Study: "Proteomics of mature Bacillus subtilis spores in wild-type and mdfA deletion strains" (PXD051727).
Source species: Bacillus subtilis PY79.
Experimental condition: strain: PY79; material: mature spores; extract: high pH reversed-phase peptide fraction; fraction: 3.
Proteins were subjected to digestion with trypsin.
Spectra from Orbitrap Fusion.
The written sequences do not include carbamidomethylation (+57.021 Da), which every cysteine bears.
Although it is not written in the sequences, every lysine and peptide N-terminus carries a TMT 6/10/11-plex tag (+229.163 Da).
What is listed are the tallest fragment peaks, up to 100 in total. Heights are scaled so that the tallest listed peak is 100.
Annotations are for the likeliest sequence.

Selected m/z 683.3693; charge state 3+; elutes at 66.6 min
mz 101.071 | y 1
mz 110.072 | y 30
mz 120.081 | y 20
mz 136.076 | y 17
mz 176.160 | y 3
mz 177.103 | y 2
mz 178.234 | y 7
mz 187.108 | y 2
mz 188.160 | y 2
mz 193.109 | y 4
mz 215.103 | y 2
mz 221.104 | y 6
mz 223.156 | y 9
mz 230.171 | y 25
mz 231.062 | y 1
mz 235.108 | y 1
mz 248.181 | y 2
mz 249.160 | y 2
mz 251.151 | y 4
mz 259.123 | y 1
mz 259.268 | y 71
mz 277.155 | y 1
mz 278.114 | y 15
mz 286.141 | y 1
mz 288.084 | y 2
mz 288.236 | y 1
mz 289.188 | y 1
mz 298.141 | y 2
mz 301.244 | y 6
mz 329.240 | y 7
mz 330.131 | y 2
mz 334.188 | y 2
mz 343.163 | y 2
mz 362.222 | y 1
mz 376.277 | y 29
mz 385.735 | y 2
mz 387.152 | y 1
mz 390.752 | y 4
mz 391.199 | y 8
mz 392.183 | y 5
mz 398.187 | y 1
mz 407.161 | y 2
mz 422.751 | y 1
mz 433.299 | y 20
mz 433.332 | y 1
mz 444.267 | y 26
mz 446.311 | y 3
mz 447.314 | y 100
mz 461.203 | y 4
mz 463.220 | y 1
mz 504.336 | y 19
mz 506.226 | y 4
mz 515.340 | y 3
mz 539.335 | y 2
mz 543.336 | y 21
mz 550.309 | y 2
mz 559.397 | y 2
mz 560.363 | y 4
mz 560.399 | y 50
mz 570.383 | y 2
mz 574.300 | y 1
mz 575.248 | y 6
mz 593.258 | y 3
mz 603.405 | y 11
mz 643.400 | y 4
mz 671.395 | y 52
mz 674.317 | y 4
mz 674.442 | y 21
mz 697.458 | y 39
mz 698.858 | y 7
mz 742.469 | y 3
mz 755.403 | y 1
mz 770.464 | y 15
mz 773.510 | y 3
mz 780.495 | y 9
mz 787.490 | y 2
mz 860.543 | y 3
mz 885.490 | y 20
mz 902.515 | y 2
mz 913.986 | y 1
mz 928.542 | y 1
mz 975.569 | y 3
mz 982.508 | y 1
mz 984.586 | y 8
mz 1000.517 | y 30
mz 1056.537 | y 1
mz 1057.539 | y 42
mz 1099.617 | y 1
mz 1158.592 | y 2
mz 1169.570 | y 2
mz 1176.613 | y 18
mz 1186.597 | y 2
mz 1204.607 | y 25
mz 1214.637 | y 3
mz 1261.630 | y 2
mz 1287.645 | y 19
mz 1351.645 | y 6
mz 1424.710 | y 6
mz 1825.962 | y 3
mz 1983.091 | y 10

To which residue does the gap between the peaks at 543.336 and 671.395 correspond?
With a residue mass of 128.059, glutamine (Q) matches the gap of 128.059.

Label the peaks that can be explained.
[(376.277, "y1 +K"), (447.314, "y2 +A"), (560.399, "y3 +I"), (697.458, "y4 +H"), (422.751, "y5^2 +M[Oxidation]"), (329.240, "b1 +V"), (444.267, "b2 +D"), (543.336, "b3 +V"), (671.395, "b4 +Q"), (770.464, "b5 +V"), (885.490, "b6 +D"), (1000.517, "b7 +D"), (1057.539, "b8 +G"), (1204.607, "b9 +F"), (1351.645, "b10 +M[Oxidation]"), (780.495, "y5-64"), (390.752, "y5-64^2"), (984.586, "y7-64"), (1099.617, "y8-64"), (1214.637, "y9-64"), (982.508, "b7-18"), (1186.597, "b9-18"), (1287.645, "b10-64"), (1424.710, "b11-64"), (301.244, "a1"), (515.340, "a3"), (643.400, "a4"), (742.469, "a5"), (1176.613, "a9"), (187.108, "internal DV-28"), (215.103, "internal DV"), (223.156, "internal HI-28"), (231.062, "internal DD"), (251.151, "internal HI"), (288.084, "internal DDG"), (330.131, "internal VDD"), (343.163, "internal DVQ"), (387.152, "internal VDDG"), (398.187, "internal M[Oxidation]HI"), (101.071, "imm(Q)"), (110.072, "imm(H)"), (120.081, "imm(F)"), (230.171, "tag ion")]

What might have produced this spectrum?
VDVQVDDGFM[Oxidation]HIAK (near certain)

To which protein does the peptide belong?
Polyamine aminopropyltransferase (speE, P70998), residues 132 to 145.

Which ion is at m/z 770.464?
The peak at m/z 770.464 comes from b5, that is, the first 5 residues (VDVQV), charge 1+.

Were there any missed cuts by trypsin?
The peptide contains none.

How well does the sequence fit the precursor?
A theoretical m/z of 683.3677 puts the error at +2.3 ppm.